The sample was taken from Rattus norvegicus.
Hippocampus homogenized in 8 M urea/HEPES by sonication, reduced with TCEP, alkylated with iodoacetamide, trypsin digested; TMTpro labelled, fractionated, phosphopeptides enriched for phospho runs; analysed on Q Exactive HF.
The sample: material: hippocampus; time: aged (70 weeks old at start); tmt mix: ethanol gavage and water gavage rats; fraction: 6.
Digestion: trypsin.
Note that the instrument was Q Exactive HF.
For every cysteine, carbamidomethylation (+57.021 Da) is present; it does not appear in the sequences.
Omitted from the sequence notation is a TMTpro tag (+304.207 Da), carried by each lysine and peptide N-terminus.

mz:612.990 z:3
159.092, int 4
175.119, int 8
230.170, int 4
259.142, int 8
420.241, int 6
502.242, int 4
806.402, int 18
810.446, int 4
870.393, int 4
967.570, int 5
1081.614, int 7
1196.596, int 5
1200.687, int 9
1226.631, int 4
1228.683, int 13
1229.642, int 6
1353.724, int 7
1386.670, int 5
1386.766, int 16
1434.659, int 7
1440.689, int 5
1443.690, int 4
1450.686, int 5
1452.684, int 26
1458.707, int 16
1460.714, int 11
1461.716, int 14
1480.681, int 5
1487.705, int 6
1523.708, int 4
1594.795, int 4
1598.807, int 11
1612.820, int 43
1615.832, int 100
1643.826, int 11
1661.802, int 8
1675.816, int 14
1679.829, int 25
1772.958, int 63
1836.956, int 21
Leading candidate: DKDNFWM[+15.9949]TR (90%)
PTMs: oxidation on M7 | Bonds covered: 5 of 8 | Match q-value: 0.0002 | Organism: Rattus norvegicus | Neutral mass: 1835.948 Da | Residues the ladder does not order: K2-D3, W6-T8
Peak labels:
1836.956: precursor
1228.683: b5
1200.687: a5
175.119: y1
259.142: y2-NH3
1353.724: y8-CH4SO
1081.614: b4
420.241: b1
967.570: b3
159.092: Imm-W
870.393: y6